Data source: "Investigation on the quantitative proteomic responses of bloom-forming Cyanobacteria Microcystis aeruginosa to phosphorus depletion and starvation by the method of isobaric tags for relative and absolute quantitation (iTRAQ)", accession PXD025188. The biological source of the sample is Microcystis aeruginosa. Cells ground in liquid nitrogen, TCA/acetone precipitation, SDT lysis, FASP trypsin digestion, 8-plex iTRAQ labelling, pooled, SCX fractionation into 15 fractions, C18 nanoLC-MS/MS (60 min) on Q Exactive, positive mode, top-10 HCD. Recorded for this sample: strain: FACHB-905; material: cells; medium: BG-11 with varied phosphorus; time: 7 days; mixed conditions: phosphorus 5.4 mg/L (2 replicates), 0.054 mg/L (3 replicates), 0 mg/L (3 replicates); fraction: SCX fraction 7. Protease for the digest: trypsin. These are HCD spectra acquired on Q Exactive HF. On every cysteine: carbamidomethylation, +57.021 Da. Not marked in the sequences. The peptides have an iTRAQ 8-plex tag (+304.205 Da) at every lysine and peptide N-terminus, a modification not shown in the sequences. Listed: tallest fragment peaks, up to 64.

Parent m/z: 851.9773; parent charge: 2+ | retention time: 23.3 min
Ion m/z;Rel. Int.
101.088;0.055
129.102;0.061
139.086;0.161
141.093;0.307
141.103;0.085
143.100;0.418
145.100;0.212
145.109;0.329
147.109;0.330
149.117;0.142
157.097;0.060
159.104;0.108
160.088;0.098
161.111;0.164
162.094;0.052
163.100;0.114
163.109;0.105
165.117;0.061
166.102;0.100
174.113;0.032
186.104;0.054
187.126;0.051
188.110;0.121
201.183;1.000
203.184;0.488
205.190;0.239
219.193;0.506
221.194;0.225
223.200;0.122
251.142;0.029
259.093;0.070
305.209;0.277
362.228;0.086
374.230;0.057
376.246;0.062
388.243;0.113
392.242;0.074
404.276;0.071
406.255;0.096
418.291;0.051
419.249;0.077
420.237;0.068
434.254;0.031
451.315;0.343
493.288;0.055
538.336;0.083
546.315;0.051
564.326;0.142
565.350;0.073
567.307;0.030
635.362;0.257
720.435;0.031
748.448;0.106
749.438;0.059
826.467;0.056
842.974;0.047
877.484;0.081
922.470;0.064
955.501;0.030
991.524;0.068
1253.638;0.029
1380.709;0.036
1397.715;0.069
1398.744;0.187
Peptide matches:
- TSAAIENFNK (confidence 99%)
Modifications: only the fixed ones; Molecular formula: C61[13C]14H123N19[15N]2O23; Precursor mass error: -6.5 ppm; Explained intensity: 19%; Source protein: Tetratricopeptide repeat protein (MAE_02370, B0JM42); Protein positions: 157-166; Organism: Microcystis aeruginosa; Order not shown by the fragments: none
Ion assignments:
tag ion: 305.21
b1: 406.26
y1: 451.32
b2: 493.29
b3-H2O: 546.32
b3: 564.33
y2: 565.35
b4: 635.36
b5: 748.45
y4: 826.47
prec-H2O^2+: 842.97
b6: 877.48
y5: 955.50
b7: 991.52